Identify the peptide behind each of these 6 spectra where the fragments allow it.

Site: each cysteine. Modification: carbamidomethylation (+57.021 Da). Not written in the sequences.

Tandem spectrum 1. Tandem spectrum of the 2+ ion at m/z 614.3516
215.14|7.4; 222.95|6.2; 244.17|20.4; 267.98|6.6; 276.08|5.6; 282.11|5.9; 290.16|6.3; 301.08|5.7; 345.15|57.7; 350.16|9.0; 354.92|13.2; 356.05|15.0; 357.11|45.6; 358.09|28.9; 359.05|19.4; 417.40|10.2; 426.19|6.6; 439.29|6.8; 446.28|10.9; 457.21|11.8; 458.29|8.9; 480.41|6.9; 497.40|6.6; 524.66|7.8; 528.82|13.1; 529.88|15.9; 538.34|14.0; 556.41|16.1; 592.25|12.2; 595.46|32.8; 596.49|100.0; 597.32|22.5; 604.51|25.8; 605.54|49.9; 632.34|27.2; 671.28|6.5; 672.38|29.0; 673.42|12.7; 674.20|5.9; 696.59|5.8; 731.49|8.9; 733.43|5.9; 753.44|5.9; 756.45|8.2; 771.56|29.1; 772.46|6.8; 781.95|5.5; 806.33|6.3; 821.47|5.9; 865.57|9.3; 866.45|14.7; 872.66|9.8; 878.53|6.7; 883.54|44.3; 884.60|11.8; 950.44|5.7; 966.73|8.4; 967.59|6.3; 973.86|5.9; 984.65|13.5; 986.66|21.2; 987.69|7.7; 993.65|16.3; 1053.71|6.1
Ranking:
- AGINTVDVLTPK, near certain
Theoretical neutral mass: 1226.6871 Da
Fragment annotation: 244.17 -> y2, 345.15 -> y3, 672.38 -> y6, 771.56 -> y7, 872.66 -> y8, 986.66 -> y9, 356.05 -> b4, 457.21 -> b5, 556.41 -> b6, 671.28 -> b7, 883.54 -> b9, 984.65 -> b10, 439.29 -> b5-H2O, 538.34 -> b6-H2O, 865.57 -> b9-H2O, 866.45 -> b9-NH3, 1053.71 -> a11, 605.54 -> prec-H2O^2, 673.42 -> y6 isotope, 772.46 -> y7 isotope, 884.60 -> b9 isotope, 987.69 -> y9 isotope

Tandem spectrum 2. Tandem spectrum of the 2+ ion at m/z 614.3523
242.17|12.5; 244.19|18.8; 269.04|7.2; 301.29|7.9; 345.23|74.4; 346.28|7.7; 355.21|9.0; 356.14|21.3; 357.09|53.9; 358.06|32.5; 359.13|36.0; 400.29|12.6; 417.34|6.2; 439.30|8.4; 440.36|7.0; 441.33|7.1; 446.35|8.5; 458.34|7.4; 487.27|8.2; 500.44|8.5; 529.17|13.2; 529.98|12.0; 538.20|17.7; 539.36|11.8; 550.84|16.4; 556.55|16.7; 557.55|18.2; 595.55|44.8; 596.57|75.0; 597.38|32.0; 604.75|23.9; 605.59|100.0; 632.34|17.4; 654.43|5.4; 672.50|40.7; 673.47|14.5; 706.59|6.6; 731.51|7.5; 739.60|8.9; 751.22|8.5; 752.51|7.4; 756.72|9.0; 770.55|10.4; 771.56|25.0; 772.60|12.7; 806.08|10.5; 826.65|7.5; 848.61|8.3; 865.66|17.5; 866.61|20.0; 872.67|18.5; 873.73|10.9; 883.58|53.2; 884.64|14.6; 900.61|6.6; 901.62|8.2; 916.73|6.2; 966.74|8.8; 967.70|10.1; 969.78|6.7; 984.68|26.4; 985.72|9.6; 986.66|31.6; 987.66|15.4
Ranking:
- AGINTVDVLTPK, near certain
Theoretical neutral mass: 1226.6871 Da
Fragment annotation: 244.19 -> y2, 345.23 -> y3, 458.34 -> y4, 557.55 -> y5, 672.50 -> y6, 771.56 -> y7, 872.67 -> y8, 986.66 -> y9, 242.17 -> b3, 356.14 -> b4, 556.55 -> b6, 770.55 -> b8, 883.58 -> b9, 984.68 -> b10, 441.33 -> y4-NH3, 969.78 -> y9-NH3, 439.30 -> b5-H2O, 752.51 -> b8-H2O, 865.66 -> b9-H2O, 866.61 -> b9-NH3, 966.74 -> b10-H2O, 967.70 -> b10-NH3, 605.59 -> prec-H2O^2, 673.47 -> y6 isotope, 772.60 -> y7 isotope, 873.73 -> y8 isotope, 884.64 -> b9 isotope, 985.72 -> b10 isotope, 987.66 -> y9 isotope

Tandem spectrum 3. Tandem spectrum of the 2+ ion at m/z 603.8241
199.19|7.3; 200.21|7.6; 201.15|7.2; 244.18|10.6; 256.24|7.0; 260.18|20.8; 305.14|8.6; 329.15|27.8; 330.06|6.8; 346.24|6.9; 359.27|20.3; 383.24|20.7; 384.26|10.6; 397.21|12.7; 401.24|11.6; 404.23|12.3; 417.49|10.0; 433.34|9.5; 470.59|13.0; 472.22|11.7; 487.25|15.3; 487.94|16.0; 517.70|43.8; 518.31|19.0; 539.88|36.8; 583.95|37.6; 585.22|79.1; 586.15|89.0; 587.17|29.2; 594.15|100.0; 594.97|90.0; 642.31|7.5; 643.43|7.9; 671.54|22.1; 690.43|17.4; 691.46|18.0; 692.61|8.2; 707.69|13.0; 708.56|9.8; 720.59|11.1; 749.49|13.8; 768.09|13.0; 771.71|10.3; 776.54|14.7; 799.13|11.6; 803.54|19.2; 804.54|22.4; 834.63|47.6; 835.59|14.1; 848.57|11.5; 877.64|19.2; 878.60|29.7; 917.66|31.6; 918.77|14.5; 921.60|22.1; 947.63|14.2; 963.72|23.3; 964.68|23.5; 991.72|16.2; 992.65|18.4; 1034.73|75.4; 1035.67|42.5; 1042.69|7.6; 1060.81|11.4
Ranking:
- TAAENDFVVLK, likely
Fragment annotation: 260.18 -> y2, 359.27 -> y3, 720.59 -> y6, 834.63 -> y7, 963.72 -> y8, 1034.73 -> y9, 244.18 -> b3, 487.25 -> b5, 749.49 -> b7, 848.57 -> b8, 947.63 -> b9, 1060.81 -> b10, 1042.69 -> b10-H2O, 835.59 -> y7 isotope, 1035.67 -> y9 isotope

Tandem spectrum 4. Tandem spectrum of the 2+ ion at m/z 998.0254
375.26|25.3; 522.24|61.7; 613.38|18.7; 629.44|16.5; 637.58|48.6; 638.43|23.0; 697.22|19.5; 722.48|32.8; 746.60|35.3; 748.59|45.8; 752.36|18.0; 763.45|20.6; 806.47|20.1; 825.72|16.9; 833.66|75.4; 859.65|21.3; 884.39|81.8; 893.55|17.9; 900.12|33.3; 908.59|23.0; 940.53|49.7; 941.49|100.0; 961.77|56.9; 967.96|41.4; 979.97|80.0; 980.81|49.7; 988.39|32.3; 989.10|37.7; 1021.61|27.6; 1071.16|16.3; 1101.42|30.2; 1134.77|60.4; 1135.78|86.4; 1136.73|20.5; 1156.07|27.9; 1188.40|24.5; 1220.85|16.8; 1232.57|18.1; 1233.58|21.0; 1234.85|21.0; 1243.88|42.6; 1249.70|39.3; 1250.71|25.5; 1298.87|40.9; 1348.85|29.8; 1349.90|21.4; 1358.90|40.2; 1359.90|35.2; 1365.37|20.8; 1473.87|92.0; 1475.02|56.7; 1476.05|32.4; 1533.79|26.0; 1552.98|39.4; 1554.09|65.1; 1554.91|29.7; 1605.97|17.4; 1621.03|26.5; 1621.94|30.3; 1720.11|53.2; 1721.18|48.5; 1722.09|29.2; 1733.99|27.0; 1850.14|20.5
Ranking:
- DITLGFVDLLRDDFVEK, near certain
Theoretical neutral mass: 1994.0361 Da
Fragment annotation: 375.26 -> y3, 637.58 -> y5, 752.36 -> y6, 908.59 -> y7, 1021.61 -> y8, 1134.77 -> y9, 1249.70 -> y10, 1348.85 -> y11, 748.59 -> y12^2, 1552.98 -> y13, 833.66 -> y14^2, 884.39 -> y15^2, 940.53 -> y16^2, 746.60 -> b7, 1243.88 -> b11, 1358.90 -> b12, 1473.87 -> b13, 1621.03 -> b14, 1720.11 -> b15, 629.44 -> b6-H2O, 989.10 -> prec-H2O^2, 638.43 -> y5 isotope, 1250.71 -> y10 isotope, 1349.90 -> y11 isotope, 1359.90 -> b12 isotope, 1475.02 -> b13 isotope, 1621.94 -> b14 isotope, 1721.18 -> b15 isotope

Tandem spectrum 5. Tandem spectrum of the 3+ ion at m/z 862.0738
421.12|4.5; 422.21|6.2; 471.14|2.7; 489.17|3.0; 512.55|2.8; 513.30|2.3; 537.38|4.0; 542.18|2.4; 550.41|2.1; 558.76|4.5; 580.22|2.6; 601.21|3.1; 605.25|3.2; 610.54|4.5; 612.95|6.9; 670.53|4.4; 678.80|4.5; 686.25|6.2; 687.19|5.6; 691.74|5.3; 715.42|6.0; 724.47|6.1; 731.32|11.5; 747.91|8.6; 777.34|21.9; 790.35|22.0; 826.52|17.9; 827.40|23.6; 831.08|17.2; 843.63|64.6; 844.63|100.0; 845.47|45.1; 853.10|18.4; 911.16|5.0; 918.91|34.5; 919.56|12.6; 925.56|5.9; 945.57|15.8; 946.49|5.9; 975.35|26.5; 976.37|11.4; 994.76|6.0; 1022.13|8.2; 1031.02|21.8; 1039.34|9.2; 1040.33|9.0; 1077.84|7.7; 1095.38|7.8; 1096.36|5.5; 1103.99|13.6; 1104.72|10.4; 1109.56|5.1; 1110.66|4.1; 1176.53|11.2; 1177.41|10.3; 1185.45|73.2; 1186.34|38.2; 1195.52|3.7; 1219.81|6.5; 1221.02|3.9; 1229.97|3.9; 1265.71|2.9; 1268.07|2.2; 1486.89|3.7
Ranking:
- SQYEQLAEQNRKDAEAWFNEK, very likely
Theoretical neutral mass: 2583.1990 Da
Fragment annotation: 537.38 -> y4, 1109.56 -> y9, 918.91 -> y15^2, 975.35 -> y16^2, 1039.34 -> y17^2, 1103.99 -> y18^2, 1185.45 -> y19^2, 790.35 -> y19^3, 777.34 -> y6-NH3, 731.32 -> b6-H2O, 827.40 -> y20-H2O^3 or y20-NH3^3, 1176.53 -> y19-NH3^2 or y19-H2O^2, 1110.66 -> y9 isotope

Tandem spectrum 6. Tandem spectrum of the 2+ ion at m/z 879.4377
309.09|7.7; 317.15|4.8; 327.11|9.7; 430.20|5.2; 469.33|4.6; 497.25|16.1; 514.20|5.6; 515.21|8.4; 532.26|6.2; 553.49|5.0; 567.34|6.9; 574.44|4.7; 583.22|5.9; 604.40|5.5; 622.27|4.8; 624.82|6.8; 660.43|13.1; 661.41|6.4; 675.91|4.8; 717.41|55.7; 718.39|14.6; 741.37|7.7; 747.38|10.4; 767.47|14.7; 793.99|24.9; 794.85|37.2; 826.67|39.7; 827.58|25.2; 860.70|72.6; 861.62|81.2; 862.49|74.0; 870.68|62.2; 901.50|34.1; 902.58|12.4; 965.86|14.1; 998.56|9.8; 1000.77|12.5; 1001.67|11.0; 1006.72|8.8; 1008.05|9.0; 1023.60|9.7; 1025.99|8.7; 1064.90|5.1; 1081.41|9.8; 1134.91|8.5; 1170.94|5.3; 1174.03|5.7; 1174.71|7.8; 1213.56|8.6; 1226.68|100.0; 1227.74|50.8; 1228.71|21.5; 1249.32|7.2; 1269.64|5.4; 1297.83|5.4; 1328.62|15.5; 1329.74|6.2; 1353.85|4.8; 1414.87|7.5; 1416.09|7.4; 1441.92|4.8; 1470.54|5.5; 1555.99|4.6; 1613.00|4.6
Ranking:
- QSQSTPEVALGGGGGDIGK, very likely
Theoretical neutral mass: 1756.8592 Da
Fragment annotation: 317.15 -> y3, 660.43 -> y8, 717.41 -> y9, 901.50 -> y11, 1000.77 -> y12, 1226.68 -> y14, 1414.87 -> y16, 532.26 -> b5, 1269.64 -> b14, 327.11 -> b3-NH3, 514.20 -> b5-H2O, 515.21 -> b5-NH3, 741.37 -> b7-NH3, 1023.60 -> b10-H2O, 870.68 -> prec-H2O^2, 661.41 -> y8 isotope, 718.39 -> y9 isotope, 902.58 -> y11 isotope, 1227.74 -> y14 isotope

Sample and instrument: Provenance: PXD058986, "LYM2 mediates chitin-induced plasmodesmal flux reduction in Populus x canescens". Source organism: Populus tremula x Populus alba. The digesting enzyme was trypsin. The instrument in this experiment was LTQ Orbitrap Velos. MS2 resolution: low (0.5 m/z tolerance).